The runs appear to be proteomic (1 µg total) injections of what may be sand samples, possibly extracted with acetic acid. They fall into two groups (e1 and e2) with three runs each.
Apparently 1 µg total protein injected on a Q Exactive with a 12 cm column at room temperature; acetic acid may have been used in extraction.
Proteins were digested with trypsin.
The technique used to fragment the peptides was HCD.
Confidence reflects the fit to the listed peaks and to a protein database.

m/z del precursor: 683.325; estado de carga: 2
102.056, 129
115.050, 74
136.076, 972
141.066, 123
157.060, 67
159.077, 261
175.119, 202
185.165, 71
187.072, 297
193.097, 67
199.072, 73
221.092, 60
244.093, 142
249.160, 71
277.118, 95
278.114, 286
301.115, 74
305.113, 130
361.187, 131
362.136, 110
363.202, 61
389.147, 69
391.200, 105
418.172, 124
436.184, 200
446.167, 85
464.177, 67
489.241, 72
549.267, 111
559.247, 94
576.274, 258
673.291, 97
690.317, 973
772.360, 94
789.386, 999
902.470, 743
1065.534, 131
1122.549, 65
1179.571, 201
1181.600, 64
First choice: GEGGYLVNSQGER (high)
Matched intensity: 85%
Bond coverage: 10 of 12
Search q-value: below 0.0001
Stretches of unproven order: G1-E2, G11-E12
Fragment ions: 102.06 = E immonium | 115.05 = int GG | 136.08 = Y immonium | 159.08 = a2 | 175.12 = y1 | 187.07 = b2 | 193.10 = int GY-CO | 221.09 = int GY | 244.09 = b3 | 278.11 = int GGY | 301.12 = b4 | 361.19 = y3 | 391.20 = int GGYL | 436.18 = a5 | 446.17 = b5-H2O | 464.18 = b5 | 489.24 = y4 | 559.25 = b6-H2O | 576.27 = y5 | 673.29 = y6-NH3 | 690.32 = y6 | 772.36 = b8-H2O | 789.39 = y7 | 902.47 = y8 | 1065.53 = y9 | 1122.55 = y10 | 1179.57 = y11